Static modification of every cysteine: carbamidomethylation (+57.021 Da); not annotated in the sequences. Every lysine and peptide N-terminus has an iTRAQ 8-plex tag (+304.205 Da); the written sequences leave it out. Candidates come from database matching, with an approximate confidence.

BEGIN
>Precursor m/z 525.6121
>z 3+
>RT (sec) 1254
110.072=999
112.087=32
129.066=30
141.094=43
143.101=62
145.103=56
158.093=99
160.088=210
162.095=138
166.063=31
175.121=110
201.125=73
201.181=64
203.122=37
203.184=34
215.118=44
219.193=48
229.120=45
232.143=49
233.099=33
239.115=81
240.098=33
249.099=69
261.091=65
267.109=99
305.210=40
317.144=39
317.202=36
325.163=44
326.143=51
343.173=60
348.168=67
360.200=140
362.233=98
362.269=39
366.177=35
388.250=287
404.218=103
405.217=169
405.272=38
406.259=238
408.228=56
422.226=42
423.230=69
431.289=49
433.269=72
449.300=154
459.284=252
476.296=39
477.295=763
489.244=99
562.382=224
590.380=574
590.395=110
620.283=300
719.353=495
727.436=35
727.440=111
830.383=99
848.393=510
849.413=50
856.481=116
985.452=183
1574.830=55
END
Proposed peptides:
- TAIHEVMEQGR - confident, 99%
Modifications: only the fixed ones; Precursor error: -2.8 ppm; Explained intensity: 74%; Bond coverage: 10 of 10; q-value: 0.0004
Peak labels:
imm(H) 110.072
b_2 477.295
b_3 590.380
y_7 848.393
y_6 719.353
y_5 620.283
b_2-18 459.284
b_1 406.259
a_3 562.382
y_8 985.452
a_2 449.300
y_3 360.200
b_5 856.481
b_4 727.440
y_1 175.121
y_4 489.244
y_7-18 830.383
y_1-17 158.093
internal-HE 267.109
internal-HE-28 239.115
internal-EV-28 201.125
internal-HE-18 249.099
internal-HEV-18 348.168
internal-ME 261.091
y_3-17 343.173
prec 1574.830
y_2 232.143
internal-EV 229.120
y_2-17 215.118
whole tag 305.210
internal-HEV 366.177
imm(R-17) 112.087

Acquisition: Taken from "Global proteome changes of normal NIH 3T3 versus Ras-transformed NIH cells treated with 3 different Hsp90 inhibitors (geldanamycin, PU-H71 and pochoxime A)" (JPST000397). The sample comes from Mus musculus. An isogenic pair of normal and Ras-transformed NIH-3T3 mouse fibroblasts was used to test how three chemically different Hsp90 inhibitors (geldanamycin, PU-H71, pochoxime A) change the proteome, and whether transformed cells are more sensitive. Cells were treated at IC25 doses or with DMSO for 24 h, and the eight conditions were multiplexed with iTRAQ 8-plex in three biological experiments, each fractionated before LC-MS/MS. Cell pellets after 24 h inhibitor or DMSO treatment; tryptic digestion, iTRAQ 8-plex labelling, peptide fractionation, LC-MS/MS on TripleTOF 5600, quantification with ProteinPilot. The sample: material: cultured fibroblast cells; time: 24 h treatment; medium: DMEM with 10% fetal bovine serum; mixed in run: normal NIH-3T3 and Ras-transformed NIH-3T3 cells treated with vehicle (DMSO), geldanamycin, PU-H71 or pochoxime A. Enzymatic digestion was performed using trypsin. Analysis was carried out on TripleTOF 5600.